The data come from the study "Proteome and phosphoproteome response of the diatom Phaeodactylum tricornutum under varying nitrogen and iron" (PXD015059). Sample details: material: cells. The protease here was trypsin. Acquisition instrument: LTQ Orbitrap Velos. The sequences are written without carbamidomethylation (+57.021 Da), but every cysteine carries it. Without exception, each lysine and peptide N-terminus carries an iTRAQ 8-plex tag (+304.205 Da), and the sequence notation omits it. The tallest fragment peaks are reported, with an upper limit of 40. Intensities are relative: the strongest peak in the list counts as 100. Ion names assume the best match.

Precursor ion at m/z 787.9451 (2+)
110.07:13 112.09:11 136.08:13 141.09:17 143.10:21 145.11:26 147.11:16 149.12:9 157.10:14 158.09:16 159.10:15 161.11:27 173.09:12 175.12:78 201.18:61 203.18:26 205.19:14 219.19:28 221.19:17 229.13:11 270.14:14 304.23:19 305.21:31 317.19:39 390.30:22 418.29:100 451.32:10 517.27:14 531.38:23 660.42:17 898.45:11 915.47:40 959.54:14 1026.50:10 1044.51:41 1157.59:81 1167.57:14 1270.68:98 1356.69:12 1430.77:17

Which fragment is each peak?
112.09 imm(R-NH3)
158.09 y(1)-NH3
175.12 y(1)
229.13 y(2)-NH3
305.21 intact tag
317.19 y(3)
390.30 a(1)
418.29 b(1)
517.27 y(5)
531.38 b(2)
660.42 b(3)
915.47 y(9)
959.54 b(6)
1026.50 y(10)-H2O
1044.51 y(10)
1157.59 y(11)

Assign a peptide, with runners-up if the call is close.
{"LLQ[Deamidated]QGNVAEAAR": "confident, 99%"}

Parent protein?
Clathrin heavy chain linker core motif domain-containing protein (PTTT1_LOCUS16091, A0A8J9S407), residues 357 to 368.

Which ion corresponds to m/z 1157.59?
The signal at m/z 1157.59 is annotated y(11): the last 11 residues (LQQGNVAEAAR), charge 1+.

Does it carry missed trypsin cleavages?
There are none.